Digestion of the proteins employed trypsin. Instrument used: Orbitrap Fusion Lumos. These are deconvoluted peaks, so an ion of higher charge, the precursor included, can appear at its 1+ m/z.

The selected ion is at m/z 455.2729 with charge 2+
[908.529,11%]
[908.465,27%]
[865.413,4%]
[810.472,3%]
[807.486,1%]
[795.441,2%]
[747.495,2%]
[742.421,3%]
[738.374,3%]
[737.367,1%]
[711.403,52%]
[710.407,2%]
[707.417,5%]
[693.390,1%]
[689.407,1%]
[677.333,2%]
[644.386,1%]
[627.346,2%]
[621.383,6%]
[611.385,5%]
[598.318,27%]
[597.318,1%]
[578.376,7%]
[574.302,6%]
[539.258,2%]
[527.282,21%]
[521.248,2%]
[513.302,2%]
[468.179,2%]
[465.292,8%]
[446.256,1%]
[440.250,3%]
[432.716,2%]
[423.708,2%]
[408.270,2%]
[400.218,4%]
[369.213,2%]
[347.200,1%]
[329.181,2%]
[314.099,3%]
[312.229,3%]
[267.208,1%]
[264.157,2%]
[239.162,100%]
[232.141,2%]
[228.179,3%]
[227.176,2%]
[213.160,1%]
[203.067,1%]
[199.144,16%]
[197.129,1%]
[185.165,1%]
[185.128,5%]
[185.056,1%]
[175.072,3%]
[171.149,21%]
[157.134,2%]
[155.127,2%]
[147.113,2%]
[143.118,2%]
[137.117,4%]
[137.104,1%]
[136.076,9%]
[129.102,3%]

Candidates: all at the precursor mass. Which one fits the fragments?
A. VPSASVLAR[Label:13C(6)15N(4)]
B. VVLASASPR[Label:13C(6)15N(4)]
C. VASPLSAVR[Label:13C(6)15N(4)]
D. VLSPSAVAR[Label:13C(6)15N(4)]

Candidate B. Number of matched b and y ions: 3 for A, 9 for B, 2 for C and 4 for D.

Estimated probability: 0.99
Peak annotations: y(7) 711.403, y(6) 598.318, a(2) 171.149, y(5) 527.282, b(2) 199.144, y(1) 185.128, b(3) 312.229, y(8) 810.472, y(4) 440.250, y(3) 369.213, y(7)-H2O 693.390, y(7)-H2O^2 347.200